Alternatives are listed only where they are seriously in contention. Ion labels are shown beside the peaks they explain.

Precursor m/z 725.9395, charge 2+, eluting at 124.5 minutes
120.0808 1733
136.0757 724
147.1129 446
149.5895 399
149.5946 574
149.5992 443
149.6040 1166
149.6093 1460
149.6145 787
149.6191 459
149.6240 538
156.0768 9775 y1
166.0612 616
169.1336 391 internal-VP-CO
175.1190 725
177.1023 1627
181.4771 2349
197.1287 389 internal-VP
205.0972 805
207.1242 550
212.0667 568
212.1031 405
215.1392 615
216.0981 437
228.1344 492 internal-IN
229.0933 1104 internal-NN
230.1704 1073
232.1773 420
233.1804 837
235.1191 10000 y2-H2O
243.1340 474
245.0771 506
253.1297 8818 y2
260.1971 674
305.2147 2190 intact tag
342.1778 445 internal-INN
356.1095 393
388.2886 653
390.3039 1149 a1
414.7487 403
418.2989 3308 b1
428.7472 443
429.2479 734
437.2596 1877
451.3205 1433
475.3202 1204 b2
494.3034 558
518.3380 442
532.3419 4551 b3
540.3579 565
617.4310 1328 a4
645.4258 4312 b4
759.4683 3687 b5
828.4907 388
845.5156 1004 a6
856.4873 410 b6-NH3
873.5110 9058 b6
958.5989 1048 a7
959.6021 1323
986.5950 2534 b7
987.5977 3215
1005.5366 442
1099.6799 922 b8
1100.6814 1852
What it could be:
1) [TMTpro]-LGGINNILVPH [confident]
Modified residues: a TMTpro tag on the N-terminus
Theoretical neutral mass: 1449.8628 Da
Precursor error: +1.1 ppm
Share of listed intensity explained: 65%
Bond coverage: 10 of 10
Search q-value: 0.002
Precursor neutral mass: 1449.864 Da
Peptide ends: one end was not made by the enzyme
Residues whose order the peaks leave open: none

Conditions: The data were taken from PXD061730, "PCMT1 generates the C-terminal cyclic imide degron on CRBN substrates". The study's record names Homo sapiens and Mus musculus. enzyme=trypsin. MS2 spectra: HCD, acquired on Orbitrap Eclipse.